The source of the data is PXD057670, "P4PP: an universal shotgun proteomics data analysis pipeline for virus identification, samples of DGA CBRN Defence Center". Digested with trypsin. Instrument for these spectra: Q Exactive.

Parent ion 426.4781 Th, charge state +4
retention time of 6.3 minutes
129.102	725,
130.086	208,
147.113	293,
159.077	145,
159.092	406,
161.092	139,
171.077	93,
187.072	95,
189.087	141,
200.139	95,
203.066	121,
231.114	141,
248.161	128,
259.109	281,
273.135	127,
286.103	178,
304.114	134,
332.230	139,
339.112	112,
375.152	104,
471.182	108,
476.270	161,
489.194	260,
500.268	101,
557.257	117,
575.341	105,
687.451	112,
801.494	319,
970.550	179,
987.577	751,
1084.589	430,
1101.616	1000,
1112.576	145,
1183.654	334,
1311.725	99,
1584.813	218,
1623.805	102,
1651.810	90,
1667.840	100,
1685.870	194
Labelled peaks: 147.113 y1 +K, 332.230 y3 +GK, 687.451 y6 +NLK, 801.494 y7 +N, 987.577 y8 +W, 1101.616 y9 +N, 189.087 b2 +TS, 304.114 b3 +D, 375.152 b4 +A, 489.194 b5 +N, 129.102 y1-H2O, 130.086 y1-NH3, 970.550 y8-NH3, 1084.589 y9-NH3, 1311.725 y11-NH3, 1584.813 y14-NH3, 171.077 b2-H2O, 286.103 b3-H2O, 471.182 b5-H2O, 161.092 a2, 159.077 internal DA-CO, 187.072 internal DA, 203.066 internal SD, 159.092 imm(W)
Candidates: {"TSDANINWNNLKGKK": "75%", "another sequence or form": "25%"}